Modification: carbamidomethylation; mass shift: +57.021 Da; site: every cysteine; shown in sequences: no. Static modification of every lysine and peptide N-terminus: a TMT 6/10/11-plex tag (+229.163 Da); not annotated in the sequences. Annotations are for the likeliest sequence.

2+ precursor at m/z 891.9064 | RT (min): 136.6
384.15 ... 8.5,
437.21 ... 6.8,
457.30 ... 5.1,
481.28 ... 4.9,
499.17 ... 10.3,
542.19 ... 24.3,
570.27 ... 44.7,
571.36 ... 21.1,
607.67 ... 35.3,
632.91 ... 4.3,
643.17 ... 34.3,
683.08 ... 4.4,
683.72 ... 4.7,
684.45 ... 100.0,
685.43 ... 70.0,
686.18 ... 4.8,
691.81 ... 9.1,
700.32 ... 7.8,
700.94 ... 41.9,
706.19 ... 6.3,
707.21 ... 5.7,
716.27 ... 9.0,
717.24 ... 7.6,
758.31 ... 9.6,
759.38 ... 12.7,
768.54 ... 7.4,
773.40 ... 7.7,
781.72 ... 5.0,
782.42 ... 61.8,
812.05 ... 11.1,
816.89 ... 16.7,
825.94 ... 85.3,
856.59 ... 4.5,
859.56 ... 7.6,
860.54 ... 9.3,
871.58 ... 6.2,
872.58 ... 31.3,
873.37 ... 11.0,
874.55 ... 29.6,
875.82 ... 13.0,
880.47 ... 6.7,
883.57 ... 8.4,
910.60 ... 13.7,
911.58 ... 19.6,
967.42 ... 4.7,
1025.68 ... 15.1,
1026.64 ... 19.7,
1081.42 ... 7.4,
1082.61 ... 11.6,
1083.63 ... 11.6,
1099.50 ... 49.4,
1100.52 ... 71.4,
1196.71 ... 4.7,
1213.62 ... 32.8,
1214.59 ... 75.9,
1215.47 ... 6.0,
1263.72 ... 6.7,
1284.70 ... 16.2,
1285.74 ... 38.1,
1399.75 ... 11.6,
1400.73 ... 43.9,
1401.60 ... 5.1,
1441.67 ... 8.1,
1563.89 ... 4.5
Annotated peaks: 384.15 y3 | 457.30 b2 | 481.28 y4-H2O | 499.17 y4 | 570.27 y5 | 571.36 y5 iso1 | 684.45 b4 | 758.31 y7 | 781.72 b5 | 873.37 y8 | 910.60 b6 | 1025.68 b7 | 1081.42 y10-H2O | 1082.61 b8 | 1099.50 y10 | 1196.71 b9-NH3 | 1213.62 b9 or y11 | 1284.70 b10 | 1399.75 b11
First choice: LNINPEDGMADYSD
Reliability: near certain
PTMs: only the fixed ones
Elemental formula: C72[13C]4H116N17[15N]O29S
Matched intensity: 30%
Bonds covered: 9 of 13
From protein: Cell division cycle 5-like protein (CDC5L, Q99459)
Residues: 448-461
Organism: Homo sapiens
Precursor neutral mass: 1781.798 Da
Cleavage: one end was not made by the enzyme
Stretches of unproven order: L1-N2, I3-N4, Y12-D14

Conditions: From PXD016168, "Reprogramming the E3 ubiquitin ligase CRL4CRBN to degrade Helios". The sample was taken from Homo sapiens. Experimental condition: run type: fraction series; strain: Jurkat; material: cells; health: T-cell acute lymphoblastic leukemia cell line; time: 4 hours; tmt channels: vehicle (DMSO) x3, ALV1 1 µM, ALV2 1 µM; fraction: 21. Peptides were generated by digestion with trypsin. Precursors were fragmented using CID; instrument: Orbitrap Fusion Lumos. The fragment scans are low resolution (about ±0.5 m/z).